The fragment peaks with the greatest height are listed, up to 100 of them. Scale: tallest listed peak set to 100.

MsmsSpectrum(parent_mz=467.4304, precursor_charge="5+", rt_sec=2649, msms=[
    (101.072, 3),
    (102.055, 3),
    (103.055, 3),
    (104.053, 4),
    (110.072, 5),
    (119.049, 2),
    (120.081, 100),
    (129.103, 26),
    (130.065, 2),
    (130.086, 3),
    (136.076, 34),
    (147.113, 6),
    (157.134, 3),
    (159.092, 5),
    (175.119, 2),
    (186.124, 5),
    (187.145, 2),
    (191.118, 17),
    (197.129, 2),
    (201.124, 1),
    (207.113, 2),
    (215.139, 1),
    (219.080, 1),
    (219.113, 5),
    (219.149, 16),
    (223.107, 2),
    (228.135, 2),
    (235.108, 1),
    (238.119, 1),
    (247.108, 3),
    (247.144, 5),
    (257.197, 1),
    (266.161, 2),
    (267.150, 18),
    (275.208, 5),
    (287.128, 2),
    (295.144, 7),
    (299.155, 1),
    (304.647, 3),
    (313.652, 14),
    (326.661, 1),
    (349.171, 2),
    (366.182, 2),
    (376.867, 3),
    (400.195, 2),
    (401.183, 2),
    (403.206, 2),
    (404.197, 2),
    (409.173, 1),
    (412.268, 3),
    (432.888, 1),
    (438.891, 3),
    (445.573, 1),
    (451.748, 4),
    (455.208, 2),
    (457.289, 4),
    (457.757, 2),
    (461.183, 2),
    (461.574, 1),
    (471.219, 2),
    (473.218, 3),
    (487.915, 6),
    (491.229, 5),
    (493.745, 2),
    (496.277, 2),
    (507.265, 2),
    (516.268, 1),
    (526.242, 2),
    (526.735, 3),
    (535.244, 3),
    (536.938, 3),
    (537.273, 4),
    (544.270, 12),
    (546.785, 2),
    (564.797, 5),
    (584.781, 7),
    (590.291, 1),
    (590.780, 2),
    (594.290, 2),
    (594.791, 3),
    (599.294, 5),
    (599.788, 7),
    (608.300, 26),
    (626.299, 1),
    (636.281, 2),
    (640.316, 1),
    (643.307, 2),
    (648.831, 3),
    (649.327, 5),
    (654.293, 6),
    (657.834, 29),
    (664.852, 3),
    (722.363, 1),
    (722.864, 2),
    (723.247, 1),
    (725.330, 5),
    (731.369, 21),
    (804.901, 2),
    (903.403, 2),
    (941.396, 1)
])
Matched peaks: imm(Q) (101.072) | imm(E) (102.055) | imm(M) (104.053) | imm(H) (110.072) | imm(F) (120.081) | y1-18 (129.103) | y1-17 (130.086) | imm(Y) (136.076) | y1 (147.113) | b2 (186.124) | int(AF-28) (191.118) | int(YA-28) (207.113) | int(MS) (219.080) | int(AF) (219.113) | int(FV-28) (219.149) | int(VQ) (228.135) | int(YA) (235.108) | int(FV) (247.144) | y2-18 (257.197) | int(HK) (266.161) | int(FF-28) (267.150) | y2 (275.208) | int(FF) (295.144) | b3-18 (299.155) | int(AFF) (366.182) | b4 (404.197) | int(SSYA) (409.173) | y3 (412.268) | y10^3 (438.891) | b5-18 (473.218) | y11^3 (487.915) | b5 (491.229) | y7^2 (493.745) | y12^3 (536.938) | y12^3 13C (537.273) | y8^2 (544.270) | y9-18^2 (599.294) | y9-17^2 (599.788) | y9^2 (608.300) | a6 (626.299) | b6-18 (636.281) | y10-18^2 (648.831) | y10-17^2 (649.327) | b6 (654.293) | y10^2 (657.834) | y11-18^2 (722.363) | y11-18^2 13C (722.864) | b7 (725.330) | y11^2 (731.369) | y12^2 (804.901)
Peptide call: GKMSSYAFFVQTC[+57.0215]REEHKK
Probability: 99%
Other contenders: none
Elemental formula: C102H157N29O30S2
Precursor mass error: +2.7 ppm
Intensity explained: 77%
Cleavages seen: 13 of 18

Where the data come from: Sample source (organism): Homo sapiens. K562 nuclei, UV-crosslinked (0.4 J/cm2) or not; serial poly(A) capture, RNase digestion; trypsin; direct injection or SAX pH fractions (or SCX for nuclear/cytoplasmic proteomes); nanoLC C18 180 min, Q Exactive Plus, DDA top12. Sample details: strain: K562; material: cytoplasmic fraction; extract: total protein; method: nanoLC-MS/MS Q Exactive Plus, data-dependent; fraction: unfractionated. The sample was digested using trypsin. MS2 fragmentation method: HCD.